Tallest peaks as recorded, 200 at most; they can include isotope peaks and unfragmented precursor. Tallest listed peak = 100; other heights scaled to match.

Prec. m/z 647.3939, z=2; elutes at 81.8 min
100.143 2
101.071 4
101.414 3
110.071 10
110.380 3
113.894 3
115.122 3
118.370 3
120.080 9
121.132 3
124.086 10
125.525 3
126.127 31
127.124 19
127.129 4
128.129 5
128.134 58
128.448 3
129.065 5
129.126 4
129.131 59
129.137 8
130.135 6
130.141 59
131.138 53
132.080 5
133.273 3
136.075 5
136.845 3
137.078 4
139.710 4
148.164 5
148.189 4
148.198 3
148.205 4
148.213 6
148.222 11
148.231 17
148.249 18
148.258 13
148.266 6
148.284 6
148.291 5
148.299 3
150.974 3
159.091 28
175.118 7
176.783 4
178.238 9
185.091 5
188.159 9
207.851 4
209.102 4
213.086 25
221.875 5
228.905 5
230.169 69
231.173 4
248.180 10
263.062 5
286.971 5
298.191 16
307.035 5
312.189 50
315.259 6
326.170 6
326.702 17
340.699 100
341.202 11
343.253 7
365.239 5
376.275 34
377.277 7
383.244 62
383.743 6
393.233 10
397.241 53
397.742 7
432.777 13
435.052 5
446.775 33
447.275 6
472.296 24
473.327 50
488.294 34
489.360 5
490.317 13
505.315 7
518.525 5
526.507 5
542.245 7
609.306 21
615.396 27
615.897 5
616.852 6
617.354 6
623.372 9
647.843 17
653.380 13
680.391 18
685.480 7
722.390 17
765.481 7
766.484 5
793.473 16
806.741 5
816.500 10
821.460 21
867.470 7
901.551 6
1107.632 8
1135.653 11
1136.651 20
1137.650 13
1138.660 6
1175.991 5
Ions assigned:
tag reporter: 126.127
tag reporter: 127.124
tag reporter: 127.129
tag reporter: 128.129
tag reporter: 128.134
tag reporter: 129.126
tag reporter: 129.131
tag reporter: 129.137
tag reporter: 130.135
tag reporter: 130.141
tag reporter: 131.138
imm(Y): 136.075
cleaved tag: 230.169
cleaved tag 13C: 231.173
a1: 365.239
y1: 376.275
y1 13C: 377.277
b1: 393.233
y2: 473.327
b3: 609.306
y4: 685.480
b4: 722.390
b5: 821.460
y6: 901.551
Peptide: [TMT6plex]-YTDLVPK[TMT6plex]
Confidence: 90%
Modified residues: a TMT 6/10/11-plex tag on the N-terminus and a TMT 6/10/11-plex tag on K7
Monoisotopic mass: 1292.7746 Da
Mass error: -1.0 ppm
Bonds covered: 5 of 6
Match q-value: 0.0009
Species: Felis catus
Measured neutral mass: 1292.773 Da

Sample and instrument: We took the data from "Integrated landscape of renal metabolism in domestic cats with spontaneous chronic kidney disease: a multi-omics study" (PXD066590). Taxon: Felis catus. Digested with trypsin. Acquired on Orbitrap Fusion Lumos.